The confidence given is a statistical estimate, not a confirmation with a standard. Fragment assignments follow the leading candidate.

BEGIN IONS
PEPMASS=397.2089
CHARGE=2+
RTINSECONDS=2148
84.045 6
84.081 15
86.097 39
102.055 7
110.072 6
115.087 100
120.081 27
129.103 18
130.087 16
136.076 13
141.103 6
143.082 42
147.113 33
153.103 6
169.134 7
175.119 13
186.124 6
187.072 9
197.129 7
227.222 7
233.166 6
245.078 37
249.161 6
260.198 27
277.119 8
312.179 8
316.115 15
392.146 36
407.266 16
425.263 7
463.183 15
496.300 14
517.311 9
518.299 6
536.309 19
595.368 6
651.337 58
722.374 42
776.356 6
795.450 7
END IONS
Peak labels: 147.113 (y1+ +K) | 260.198 (y2+ +I) | 407.266 (y3+ +F) | 536.309 (y4+ +E) | 651.337 (y5+ +D) | 722.374 (y6+ +A) | 143.082 (b2+ +AA) | 129.103 (y1-H2O+) | 130.087 (y1-NH3+) | 518.299 (y4-H2O+) | 115.087 (a2+) | 187.072 (int(AD)) | 245.078 (int(DE)) | 277.119 (int(EF)) | 316.115 (int(ADE)) | 392.146 (int(DEF)) | 463.183 (int(ADEF)) | 84.045 (E-H2O immonium) | 84.081 (K-NH3 immonium) | 86.097 (L/I immonium) | 102.055 (E immonium) | 120.081 (F immonium)
First choice: AADEFIK
Match confidence: very strong, 99%
Alternative assignments: none close
Modified residues: none
Molecular formula: C36H56N8O12
Theoretical neutral mass: 792.4018 Da
Mass error: +1.9 ppm
Bonds covered: 6 of 6
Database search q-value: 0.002
From protein: Gelsolin (gsna, A0A8M9P366)
Position in protein: 309-315
Protein's organism: Danio rerio
Probably mixed in: APVEAEVAIHR, charge 3, m/z 397.89; its peaks: 175.119 (y1+) | 312.179 (y2+) | 425.263 (y3+) | 496.300 (y4+) | 595.368 (y5+) | 795.450 (y7+)

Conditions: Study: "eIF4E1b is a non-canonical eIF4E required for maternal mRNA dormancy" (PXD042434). The sample under study is from Danio rerio. Digestion of the proteins employed trypsin. Note that fragmentation was by HCD.